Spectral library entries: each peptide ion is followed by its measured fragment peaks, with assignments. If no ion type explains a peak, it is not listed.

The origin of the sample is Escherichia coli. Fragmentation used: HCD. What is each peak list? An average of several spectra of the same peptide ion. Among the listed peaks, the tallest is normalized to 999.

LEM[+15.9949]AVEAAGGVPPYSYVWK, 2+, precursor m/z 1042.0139
129.102: 62 "y1-H2O"
136.076: 32 "imm(Y)"
147.113: 34 "y1"
159.092: 65 "imm(W)"
171.113: 29 "AV internal"
219.080: 56 "M[+15.9949]A internal"
243.134: 33 "b2"
277.086: 33 "EM[+15.9949] internal"
318.149: 65 "M[+15.9949]AV internal"
330.112: 32 "EM[+15.9949]A-H2O internal"
333.192: 84 "y2"
348.123: 37 "EM[+15.9949]A internal"
358.175: 31 "PPY internal"
390.169: 131 "b3"
432.263: 32 "y3"
461.206: 192 "b4"
496.276: 37 "b5-CH4SO"
560.276: 115 "b5"
595.324: 51 "y4"
608.270: 57 "PPYSY internal"
682.357: 65 "y5"
689.319: 68 "b6"
696.352: 38 "b7-CH4SO"
760.357: 84 "b7"
767.393: 30 "b8-CH4SO"
831.391: 73 "b8"
888.412: 38 "b9"
942.472: 50 "y7"
945.435: 88 "b10"
1033.007: 76 "precursor-H2O^2"
1039.525: 999 "y8"
1044.498: 61 "b11"
1195.611: 71 "y10"
1252.637: 239 "y11"
1323.668: 130 "y12"
1394.705: 87 "y13"
1523.755: 88 "y14"
1524.753: 91 "y14 iso1"
Reliability: secure

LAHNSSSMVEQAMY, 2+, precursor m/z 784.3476
182.081: 466 "y1"
311.134: 218 "EQA-H2O internal"
313.121: 566 "y2"
322.187: 221 "b3"
329.145: 202 "EQA internal"
331.143: 35 "QAM internal"
357.177: 157 "VEQ internal"
436.230: 142 "b4"
464.221: 74 "b9^2"
523.263: 87 "b5"
528.743: 101 "b10^2"
679.316: 138 "b7-H2O"
697.327: 157 "b7"
810.354: 346 "b8-H2O"
828.366: 696 "b8"
927.435: 999 "b9"
1056.477: 659 "b10"
1184.533: 272 "b11"
1237.563: 74 "b12-H2O"
1255.573: 410 "b12"
Reliability: secure

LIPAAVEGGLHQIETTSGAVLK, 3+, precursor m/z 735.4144
199.180: 944 "a2"
216.098: 67 "SGA internal"
227.175: 234 "b2"
240.134: 999 "PAA internal"
242.186: 85 "y2-H2O"
244.092: 64 "EGG internal"
260.197: 495 "y2"
300.155: 71 "AVE internal"
315.166: 56 "SGAV internal"
339.202: 220 "PAAV internal"
341.218: 106 "GAVL internal"
359.265: 146 "y3"
365.190: 103 "GGLH internal"
430.302: 52 "y4"
436.226: 78 "GLHQ internal"
468.246: 111 "PAAVE internal"
487.324: 92 "y5"
508.252: 49 "HQIE internal"
574.360: 104 "y6"
642.354: 132 "y12^2"
660.025: 99 "y20^3"
675.406: 86 "y7"
755.914: 138 "y15^2"
776.453: 153 "y8"
811.428: 84 "y16-H2O^2"
820.436: 164 "y16^2"
869.970: 130 "y17^2"
887.478: 172 "y9-H2O"
905.490: 567 "y9"
932.496: 82 "y19-NH3^2"
941.007: 194 "y19^2"
989.533: 166 "y20^2"
1018.578: 241 "y10"
1129.612: 80 "y11-NH3"
1146.635: 149 "y11"
1283.694: 116 "y12"
1510.823: 45 "y15"
Reliability: secure

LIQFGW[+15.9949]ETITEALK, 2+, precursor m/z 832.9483
120.081: 166 "imm(F)"
129.102: 175 "y1-H2O"
130.086: 92 "y1-NH3"
147.113: 207 "y1"
157.133: 72 "AL-CO internal"
159.091: 27 "imm(W)"
185.128: 78 "AL internal"
199.180: 999 "a2"
201.087: 32 "EA internal"
227.175: 461 "b2"
242.150: 208 "IQ internal"
248.139: 238 "QF-CO internal"
260.103: 80 "GW[+15.9949] internal"
260.197: 128 "y2"
276.134: 167 "QF internal"
302.134: 57 "TEA internal"
331.234: 164 "y3"
332.124: 45 "W[+15.9949]E internal"
333.156: 108 "QFG internal"
337.223: 31 "b3-H2O"
355.234: 568 "b3"
389.145: 46 "GW[+15.9949]E internal"
389.218: 41 "IQF internal"
407.171: 29 "FGW[+15.9949] internal"
446.240: 76 "IQFG internal"
460.277: 129 "y4"
502.303: 46 "b4"
536.215: 27 "FGW[+15.9949]E internal"
544.785: 101 "y9-H2O^2"
561.324: 375 "y5"
674.410: 149 "y6"
710.859: 411 "y12-H2O^2"
775.456: 333 "y7"
904.504: 301 "y8"
1088.560: 604 "y9-H2O"
1106.573: 164 "y9"
1145.586: 107 "y10-H2O"
1163.594: 707 "y10"
1310.662: 624 "y11"
1420.714: 42 "y12-H2O"
1421.697: 176 "y12-NH3"
1438.722: 149 "y12"
Reliability: secure